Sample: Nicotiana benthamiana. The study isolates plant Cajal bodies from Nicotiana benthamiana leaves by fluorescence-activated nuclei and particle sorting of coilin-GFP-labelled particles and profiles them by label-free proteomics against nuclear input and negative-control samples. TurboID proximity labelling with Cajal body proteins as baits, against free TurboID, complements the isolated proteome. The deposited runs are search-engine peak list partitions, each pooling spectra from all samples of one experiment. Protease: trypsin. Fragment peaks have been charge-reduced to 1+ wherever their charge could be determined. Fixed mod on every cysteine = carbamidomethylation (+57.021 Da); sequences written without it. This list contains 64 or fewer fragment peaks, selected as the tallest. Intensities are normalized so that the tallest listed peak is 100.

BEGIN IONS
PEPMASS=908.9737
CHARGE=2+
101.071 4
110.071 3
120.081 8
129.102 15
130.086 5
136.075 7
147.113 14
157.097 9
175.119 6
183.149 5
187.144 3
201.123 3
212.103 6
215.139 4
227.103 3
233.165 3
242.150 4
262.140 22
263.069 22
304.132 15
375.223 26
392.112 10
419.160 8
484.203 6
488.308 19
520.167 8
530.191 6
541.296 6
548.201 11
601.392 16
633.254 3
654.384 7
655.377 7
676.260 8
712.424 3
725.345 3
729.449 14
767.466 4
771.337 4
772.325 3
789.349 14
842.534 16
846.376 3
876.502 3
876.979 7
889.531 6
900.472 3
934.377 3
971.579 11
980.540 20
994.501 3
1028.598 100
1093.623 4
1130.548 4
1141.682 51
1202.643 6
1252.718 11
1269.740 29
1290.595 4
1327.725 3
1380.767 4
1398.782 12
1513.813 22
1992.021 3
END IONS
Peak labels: 147.113 = y1+ +K, 262.140 = y2+ +D, 375.223 = y3+ +L, 488.308 = y4+ +L, 601.392 = y5+ +L, 729.449 = y6+ +Q, 842.534 = y7+ +I, 971.579 = y8+ +E, 1028.598 = y9+ +G, 1141.682 = y10+ +L, 1269.740 = y11+ +Q, 1398.782 = y12+ +E, 1513.813 = y13+ +D, 157.097 = b2+ +GV, 304.132 = b3+ +M[+15.9949], 419.160 = b4+ +D, 548.201 = b5+ +E, 676.260 = b6+ +Q, 789.349 = b7+ +L, 130.086 = y1-NH3+, 712.424 = y6-NH3+, 1252.718 = y11-NH3+, 1380.767 = y12-H2O+, 484.203 = b5-CH4SO+, 530.191 = b5-H2O+, 725.345 = b7-CH4SO+, 771.337 = b7-H2O+, 772.325 = b7-NH3+, 129.102 = a2+, 242.150 = int. QL, 263.069 = int. M[+15.9949]D, 392.112 = int. M[+15.9949]DE, 520.167 = int. M[+15.9949]DEQ, 101.071 = imm Q
Suggested sequence: GVM[+15.9949]DEQLGEIQLLLDK (0.99)
Modifications: oxidation on M3
Formula: C78H133N19O28S
Theoretical neutral mass: 1815.9288 Da
Matched intensity: 78%
Order taken from the database: G1-V2